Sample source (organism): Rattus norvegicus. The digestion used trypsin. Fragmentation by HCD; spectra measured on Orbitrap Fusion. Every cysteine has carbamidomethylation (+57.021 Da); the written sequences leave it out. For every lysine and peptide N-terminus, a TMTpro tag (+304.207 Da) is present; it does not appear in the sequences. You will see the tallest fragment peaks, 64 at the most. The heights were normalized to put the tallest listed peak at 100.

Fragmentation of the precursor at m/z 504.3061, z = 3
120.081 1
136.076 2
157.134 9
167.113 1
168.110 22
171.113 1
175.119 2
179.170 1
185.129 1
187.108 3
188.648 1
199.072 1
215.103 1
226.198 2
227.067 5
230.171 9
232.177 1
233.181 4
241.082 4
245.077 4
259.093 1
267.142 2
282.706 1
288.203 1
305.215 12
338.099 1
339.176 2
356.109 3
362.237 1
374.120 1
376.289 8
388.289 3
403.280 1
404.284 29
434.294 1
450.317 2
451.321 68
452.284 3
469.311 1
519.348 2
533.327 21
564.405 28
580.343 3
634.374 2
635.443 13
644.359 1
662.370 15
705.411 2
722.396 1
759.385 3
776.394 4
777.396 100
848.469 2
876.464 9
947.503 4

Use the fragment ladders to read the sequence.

With a charge of 3+, the precursor at m/z 504.3061 amounts to 1509.896 Da as a neutral molecule.

Start at 19.018 (water plus a proton) and follow the y series from the C-terminus:
y1 451.321: +432.303 = K(+304.21)
y2 564.405: +113.084 = L/I
y3 635.443: +71.038 = A
Going from the last y ion to the whole peptide (MH+): 875.46 = an unassigned stretch

b series read N-terminus first; origin at a proton (1.007):
b1 404.284: +403.277 = V with the terminal +304.21
b2 533.327: +129.043 = E
b3 662.370: +129.043 = E
b4 777.396: +115.026 = D
b5 876.464: +99.068 = V
b6 947.503: +71.039 = A
Last b ion to whole peptide (MH+, less water): 545.39 = possibly K(+304.21) + L/I

The spectrum is assigned to VEEDVALK, calculated mass 1509.890 Da. These steps cannot tell L from I.

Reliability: 0.99
Ion assignments:
internal AL-CO 157.134
internal VA 171.113
internal AL 185.129
internal DV-CO 187.108
internal DV 215.103
internal ED-H2O 227.067
internal EE-H2O 241.082
internal ED 245.077
internal EE 259.093
y2++ 282.706
tag ion 305.215
internal EED-H2O 356.109
internal EED 374.120
a1 376.289
b1 404.284
y1-NH3 434.294
y1 451.321
b2 533.327
y2 564.405
a3 634.374
y3 635.443
b3-H2O 644.359
b3 662.370
b4-H2O 759.385
b4 777.396
a5 848.469
b5 876.464
b6 947.503